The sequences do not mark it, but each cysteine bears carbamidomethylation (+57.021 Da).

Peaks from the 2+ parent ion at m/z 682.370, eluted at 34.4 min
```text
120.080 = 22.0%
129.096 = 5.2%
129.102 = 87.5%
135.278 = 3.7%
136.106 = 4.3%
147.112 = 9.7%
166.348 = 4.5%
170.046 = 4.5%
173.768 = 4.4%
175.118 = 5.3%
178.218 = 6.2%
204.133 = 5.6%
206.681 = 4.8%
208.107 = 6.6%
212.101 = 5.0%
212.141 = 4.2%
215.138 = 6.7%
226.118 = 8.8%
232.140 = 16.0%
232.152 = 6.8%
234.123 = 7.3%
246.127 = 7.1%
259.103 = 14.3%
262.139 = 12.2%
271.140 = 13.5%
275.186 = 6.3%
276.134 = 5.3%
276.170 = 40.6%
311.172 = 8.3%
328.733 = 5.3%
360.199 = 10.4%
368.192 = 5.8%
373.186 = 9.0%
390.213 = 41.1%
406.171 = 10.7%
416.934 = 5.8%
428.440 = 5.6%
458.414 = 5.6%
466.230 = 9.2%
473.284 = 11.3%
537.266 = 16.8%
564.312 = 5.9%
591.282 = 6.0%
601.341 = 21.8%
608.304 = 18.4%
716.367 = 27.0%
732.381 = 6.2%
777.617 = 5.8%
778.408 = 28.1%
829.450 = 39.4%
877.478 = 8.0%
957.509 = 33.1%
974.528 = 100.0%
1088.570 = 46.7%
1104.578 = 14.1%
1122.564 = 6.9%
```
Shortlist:
  FKNPVGLAAGFDK - 99%
Calculated mass: 1362.7296 Da
Cleavages seen: 9 of 12
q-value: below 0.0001
From protein: Dihydroorotate dehydrogenase (quinone) (pyrD, A5FHT2)
Protein positions: 59-71
Species: Flavobacterium johnsoniae
Precursor neutral mass: 1362.725 Da
Assignments: {"120.08": "imm(F)", "129.10": "y1-H2O", "147.11": "y1", "212.10": "NP internal", "262.14": "y2", "276.13": "AGF internal", "276.17": "b2", "311.17": "NPV internal", "368.19": "NPVG internal", "373.19": "b3-NH3", "390.21": "b3", "466.23": "y4", "537.27": "y5", "591.28": "y6-NH3", "608.30": "y6", "778.41": "y8", "877.48": "y9", "957.51": "y10-NH3", "974.53": "y10", "1088.57": "y11"}

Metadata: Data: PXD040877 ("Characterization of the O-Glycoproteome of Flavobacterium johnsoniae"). The material is from Flavobacterium johnsoniae UW101. The sample: strain: UW101; extract: SDS-PAGE gel bands, trypsin digest. Enzyme: trypsin. Spectra from Orbitrap Fusion Lumos.